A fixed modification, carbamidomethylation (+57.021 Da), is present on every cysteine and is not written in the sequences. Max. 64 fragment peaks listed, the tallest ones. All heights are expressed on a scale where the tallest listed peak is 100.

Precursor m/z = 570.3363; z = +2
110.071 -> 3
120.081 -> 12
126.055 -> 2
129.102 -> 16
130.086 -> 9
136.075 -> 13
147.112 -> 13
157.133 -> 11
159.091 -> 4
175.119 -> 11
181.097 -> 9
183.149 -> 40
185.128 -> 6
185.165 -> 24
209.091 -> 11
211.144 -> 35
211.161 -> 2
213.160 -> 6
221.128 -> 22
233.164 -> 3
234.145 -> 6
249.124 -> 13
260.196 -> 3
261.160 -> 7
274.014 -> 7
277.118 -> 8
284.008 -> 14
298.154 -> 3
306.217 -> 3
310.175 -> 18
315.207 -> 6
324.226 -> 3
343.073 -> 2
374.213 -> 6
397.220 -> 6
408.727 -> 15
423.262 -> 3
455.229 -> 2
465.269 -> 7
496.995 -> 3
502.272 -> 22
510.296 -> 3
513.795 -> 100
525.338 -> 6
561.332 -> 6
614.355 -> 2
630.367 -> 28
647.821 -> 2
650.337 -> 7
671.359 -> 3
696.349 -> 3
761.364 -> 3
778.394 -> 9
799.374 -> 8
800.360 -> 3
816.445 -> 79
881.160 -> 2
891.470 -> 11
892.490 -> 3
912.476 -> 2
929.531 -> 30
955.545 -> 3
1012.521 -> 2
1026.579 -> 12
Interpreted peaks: {"W immonium": 159.09, "y1": 175.12, "a2": 183.15, "b2": 211.14, "b3-18": 306.22, "b3": 324.23, "y3": 374.21, "int PIW": 397.22, "y6(2+)": 408.73, "y7(2+)": 465.27, "y4": 502.27, "y8(2+)": 513.80, "precursor-18(2+)": 561.33, "y5": 630.37, "y6": 816.45, "y7": 929.53, "y8": 1026.58}
Ranked matches: {"IPIWKQQAR": "99%"}
Calculated monoisotopic mass: 1138.6611 Da
Precursor error: -2.7 ppm
Bonds covered: 7 of 8
Protein: Protein N-terminal glutamine amidohydrolase (NTAQ1, Q96HA8)
Organism: Homo sapiens
Order not shown by the fragments: Q7-A8

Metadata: Sample source (organism): Homo sapiens. Ions fragmented via HCD.